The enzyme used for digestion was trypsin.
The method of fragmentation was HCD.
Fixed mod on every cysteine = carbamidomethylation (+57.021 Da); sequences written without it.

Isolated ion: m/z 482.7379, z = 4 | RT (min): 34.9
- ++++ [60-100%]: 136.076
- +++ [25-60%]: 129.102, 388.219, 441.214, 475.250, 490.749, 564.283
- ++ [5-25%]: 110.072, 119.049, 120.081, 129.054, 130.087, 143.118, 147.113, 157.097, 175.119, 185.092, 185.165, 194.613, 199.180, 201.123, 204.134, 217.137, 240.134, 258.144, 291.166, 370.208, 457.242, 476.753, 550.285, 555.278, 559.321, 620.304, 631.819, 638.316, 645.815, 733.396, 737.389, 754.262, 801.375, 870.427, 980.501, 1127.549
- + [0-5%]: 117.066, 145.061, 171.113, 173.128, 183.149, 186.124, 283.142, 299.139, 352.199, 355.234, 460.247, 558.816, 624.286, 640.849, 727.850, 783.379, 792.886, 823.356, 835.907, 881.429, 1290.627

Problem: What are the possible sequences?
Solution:
* SGLSAGHRDVFYYSPSGK (0.99)

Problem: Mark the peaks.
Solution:
136.076 imm(Y)
388.219 y4
564.283 b11++
490.749 b10++
475.250 y5
129.102 y1-H2O
441.214 b9++
645.815 b12++
120.081 imm(F)
291.166 y3
638.316 y6
204.134 y2
194.613 y4++
147.113 y1
143.118 internal-GL-CO
130.087 y1-NH3
1127.549 b11
110.072 imm(H)
258.144 b3
185.092 internal-SP
457.242 y5-H2O
240.134 b3-H2O
620.304 y6-H2O
370.208 y4-H2O
801.375 y7
157.097 internal-SP-CO
555.278 b11-H2O++
201.123 internal-LS
145.061 b2
186.124 y2-H2O
835.907 y15++
171.113 internal-GL
173.128 internal-LS-CO
117.066 a2
881.429 b9
1290.627 b12

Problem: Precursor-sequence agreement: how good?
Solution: Calculated m/z 482.7379 implies an error of 0.0 ppm.

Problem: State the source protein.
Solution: Methyl-CpG-binding domain protein 3 (MBD3, O95983), residues 24 to 41.